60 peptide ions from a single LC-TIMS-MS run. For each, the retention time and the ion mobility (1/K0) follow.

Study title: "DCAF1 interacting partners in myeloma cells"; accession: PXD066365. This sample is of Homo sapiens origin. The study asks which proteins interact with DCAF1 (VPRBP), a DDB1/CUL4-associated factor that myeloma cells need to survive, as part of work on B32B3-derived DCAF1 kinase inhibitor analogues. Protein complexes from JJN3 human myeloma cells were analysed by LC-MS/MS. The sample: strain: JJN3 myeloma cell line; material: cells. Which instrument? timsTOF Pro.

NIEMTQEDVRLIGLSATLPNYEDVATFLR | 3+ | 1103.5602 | 111.5 min | 1.159
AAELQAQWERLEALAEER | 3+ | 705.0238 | 97.6 min | 0.928
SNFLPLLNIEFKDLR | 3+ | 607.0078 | 106.6 min | 0.865
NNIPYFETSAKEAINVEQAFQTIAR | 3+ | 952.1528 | 107.2 min | 1.014
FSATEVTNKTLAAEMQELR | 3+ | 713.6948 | 90.5 min | 0.977
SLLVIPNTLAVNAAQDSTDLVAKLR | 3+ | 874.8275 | 108.7 min | 1.072
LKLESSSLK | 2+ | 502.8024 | 39.0 min | 0.850
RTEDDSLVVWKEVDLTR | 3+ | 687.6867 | 82.2 min | 0.921
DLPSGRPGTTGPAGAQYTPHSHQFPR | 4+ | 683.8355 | 52.7 min | 0.915
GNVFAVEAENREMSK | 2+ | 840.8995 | 54.3 min | 1.085
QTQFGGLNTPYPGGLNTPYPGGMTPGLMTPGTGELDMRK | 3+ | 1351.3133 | 100.3 min | 1.171
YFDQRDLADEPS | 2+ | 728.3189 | 61.3 min | 0.953
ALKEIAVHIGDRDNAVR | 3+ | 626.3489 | 50.4 min | 0.868
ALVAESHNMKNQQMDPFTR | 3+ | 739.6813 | 57.8 min | 0.928
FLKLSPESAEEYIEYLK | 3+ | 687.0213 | 101.3 min | 0.932
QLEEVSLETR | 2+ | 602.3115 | 55.6 min | 0.877
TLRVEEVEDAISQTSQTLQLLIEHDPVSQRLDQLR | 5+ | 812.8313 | 115.4 min | 0.979
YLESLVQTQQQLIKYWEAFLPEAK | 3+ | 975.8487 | 117.6 min | 1.072
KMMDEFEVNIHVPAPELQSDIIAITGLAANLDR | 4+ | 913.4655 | 114.6 min | 1.158
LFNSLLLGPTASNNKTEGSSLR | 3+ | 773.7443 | 82.7 min | 0.917
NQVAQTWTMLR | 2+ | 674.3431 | 73.8 min | 0.937
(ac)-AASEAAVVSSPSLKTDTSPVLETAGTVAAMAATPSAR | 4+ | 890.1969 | 105.3 min | 1.106
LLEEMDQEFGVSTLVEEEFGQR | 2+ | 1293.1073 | 110.7 min | 1.293
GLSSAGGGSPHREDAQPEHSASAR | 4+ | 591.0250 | 12.8 min | 0.863
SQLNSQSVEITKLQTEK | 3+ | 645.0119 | 56.9 min | 0.892
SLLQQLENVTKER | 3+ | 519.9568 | 87.6 min | 0.804
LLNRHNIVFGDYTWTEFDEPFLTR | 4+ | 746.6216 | 103.7 min | 0.894
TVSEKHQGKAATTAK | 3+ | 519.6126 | 53.0 min | 0.800
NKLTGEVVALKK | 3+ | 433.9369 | 40.8 min | 0.762
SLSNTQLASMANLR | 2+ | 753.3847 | 75.3 min | 0.985
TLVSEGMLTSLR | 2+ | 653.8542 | 84.6 min | 0.921
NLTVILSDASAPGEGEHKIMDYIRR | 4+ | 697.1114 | 90.2 min | 0.913
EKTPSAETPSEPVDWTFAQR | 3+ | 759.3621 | 75.8 min | 0.893
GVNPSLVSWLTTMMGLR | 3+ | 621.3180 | 118.7 min | 0.856
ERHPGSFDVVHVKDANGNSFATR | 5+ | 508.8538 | 51.5 min | 0.837
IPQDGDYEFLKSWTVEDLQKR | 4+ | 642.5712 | 93.3 min | 0.882
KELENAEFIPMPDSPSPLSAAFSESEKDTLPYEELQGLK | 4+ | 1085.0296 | 107.5 min | 1.015
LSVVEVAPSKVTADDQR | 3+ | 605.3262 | 59.5 min | 0.829
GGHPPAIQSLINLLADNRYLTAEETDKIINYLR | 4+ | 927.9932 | 113.6 min | 1.044
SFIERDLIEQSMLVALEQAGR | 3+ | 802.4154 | 108.5 min | 1.016
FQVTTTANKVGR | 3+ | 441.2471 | 40.4 min | 0.749
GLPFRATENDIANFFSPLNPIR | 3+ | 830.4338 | 109.0 min | 0.929
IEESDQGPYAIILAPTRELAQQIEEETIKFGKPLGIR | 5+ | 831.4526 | 114.4 min | 1.029
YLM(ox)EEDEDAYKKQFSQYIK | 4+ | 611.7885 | 77.4 min | 0.873
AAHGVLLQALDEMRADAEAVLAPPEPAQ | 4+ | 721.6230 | 113.0 min | 0.958
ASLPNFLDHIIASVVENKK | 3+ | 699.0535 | 108.2 min | 0.938
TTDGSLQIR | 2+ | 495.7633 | 39.8 min | 0.816
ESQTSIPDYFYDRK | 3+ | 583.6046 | 68.2 min | 0.829
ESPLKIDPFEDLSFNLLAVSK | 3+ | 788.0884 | 111.5 min | 0.911
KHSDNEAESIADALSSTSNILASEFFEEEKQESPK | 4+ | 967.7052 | 109.9 min | 1.105
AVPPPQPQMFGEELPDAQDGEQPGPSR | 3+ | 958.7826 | 86.5 min | 0.966
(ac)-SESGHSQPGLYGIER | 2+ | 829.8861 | 58.0 min | 1.030
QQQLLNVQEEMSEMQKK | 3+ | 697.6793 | 76.6 min | 0.923
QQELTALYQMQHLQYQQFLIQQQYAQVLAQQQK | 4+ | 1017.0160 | 105.9 min | 1.151
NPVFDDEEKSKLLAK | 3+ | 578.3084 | 55.5 min | 0.831
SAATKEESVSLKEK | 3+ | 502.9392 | 14.0 min | 0.796
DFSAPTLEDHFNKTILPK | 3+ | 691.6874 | 84.6 min | 0.906
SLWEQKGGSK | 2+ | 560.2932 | 32.8 min | 0.847
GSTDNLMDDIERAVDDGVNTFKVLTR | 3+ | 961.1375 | 118.5 min | 1.158
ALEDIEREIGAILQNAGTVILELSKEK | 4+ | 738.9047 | 119.1 min | 0.962